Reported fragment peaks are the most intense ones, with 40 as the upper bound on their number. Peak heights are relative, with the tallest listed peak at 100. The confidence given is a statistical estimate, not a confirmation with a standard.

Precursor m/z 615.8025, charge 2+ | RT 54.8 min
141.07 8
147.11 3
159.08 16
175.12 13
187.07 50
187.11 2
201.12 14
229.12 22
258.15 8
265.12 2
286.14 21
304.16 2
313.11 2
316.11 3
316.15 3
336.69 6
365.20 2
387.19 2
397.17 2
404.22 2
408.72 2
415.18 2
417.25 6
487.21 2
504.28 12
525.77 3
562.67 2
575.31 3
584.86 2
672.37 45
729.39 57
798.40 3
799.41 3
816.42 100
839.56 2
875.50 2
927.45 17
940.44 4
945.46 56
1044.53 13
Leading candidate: GEVESGPASIER - confident
Elemental formula: C50H83N15O21
Mass error: +1.3 ppm
Matched intensity: 92%
Cleavages seen: 10 of 11
Protein: Transporter (B9G79_04070, A0A1Z3N5N6)
Taxon: Bdellovibrio bacteriovorus
Stretches of unproven order: G1-E2
Explained peaks: 159.08 is a2, 175.12 is y1, 187.07 is b2, 201.12 is internal SI, 229.12 is internal EV, 258.15 is a3, 286.14 is b3, 304.16 is y2, 316.15 is internal VES, 336.69 is y6++, 365.20 is y7++, 397.17 is b4-H2O, 408.72 is y8++, 415.18 is b4, 417.25 is y3, 504.28 is y4, 575.31 is y5, 672.37 is y6, 729.39 is y7, 798.40 is y8-H2O, 799.41 is y8-H2O M+1, 816.42 is y8, 927.45 is b10, 945.46 is y9, 1044.53 is y10

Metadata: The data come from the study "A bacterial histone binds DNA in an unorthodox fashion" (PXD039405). Recorded for this sample: organism: Bdellovibrio bacteriovorus; material: cells; extract: whole cell extract; method: Q Exactive, HCD, 120 min gradient. The enzyme used for digestion was trypsin. Fragmentation | HCD.